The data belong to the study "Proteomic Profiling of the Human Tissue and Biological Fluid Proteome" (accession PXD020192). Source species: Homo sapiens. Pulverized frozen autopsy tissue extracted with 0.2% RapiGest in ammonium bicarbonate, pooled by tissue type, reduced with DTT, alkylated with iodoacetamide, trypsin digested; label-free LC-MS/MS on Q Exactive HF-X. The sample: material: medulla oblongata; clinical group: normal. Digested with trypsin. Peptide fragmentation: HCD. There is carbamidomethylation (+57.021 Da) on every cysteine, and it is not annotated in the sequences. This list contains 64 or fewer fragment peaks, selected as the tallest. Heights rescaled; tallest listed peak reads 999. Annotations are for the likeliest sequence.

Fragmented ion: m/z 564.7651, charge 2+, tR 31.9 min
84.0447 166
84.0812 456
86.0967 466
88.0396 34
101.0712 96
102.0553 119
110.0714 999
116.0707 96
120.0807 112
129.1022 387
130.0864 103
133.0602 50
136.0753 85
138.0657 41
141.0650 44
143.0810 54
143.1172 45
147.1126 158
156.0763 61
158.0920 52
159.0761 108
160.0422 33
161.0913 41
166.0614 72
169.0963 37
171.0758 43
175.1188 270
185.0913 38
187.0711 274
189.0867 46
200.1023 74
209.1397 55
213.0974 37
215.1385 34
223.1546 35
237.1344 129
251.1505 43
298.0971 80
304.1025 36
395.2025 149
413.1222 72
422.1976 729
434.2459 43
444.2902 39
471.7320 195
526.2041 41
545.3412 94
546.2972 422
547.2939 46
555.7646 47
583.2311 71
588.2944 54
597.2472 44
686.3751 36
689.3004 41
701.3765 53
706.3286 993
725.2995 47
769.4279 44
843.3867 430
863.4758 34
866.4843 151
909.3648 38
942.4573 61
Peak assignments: H immonium 110.0714, y(6) 706.3286, y(7)++ 422.1976, y(7) 843.3867, y(5) 546.2972, b(2) 187.0711, y(1) 175.1188, y(8)++ 471.7320, E-H2O immonium 84.0447, int VH 237.1344, E immonium 102.0553, a(2) 159.0761, int HC 298.0971, b(5) 583.2311, y(8) 942.4573, int VH-CO 209.1397, y(1)-NH3 158.0920, int EVHC 526.2041, y(6)-NH3 689.3004
Best candidate: GEVHCGTNVR
Posterior probability: 0.99
Alternative assignments: n/a
Mods: only the fixed ones
Formula: C44H73N17O16S
Backbone bonds with an ion: 5 of 9
Measured neutral mass: 1127.516 Da
Peptide ends: one end was not made by the enzyme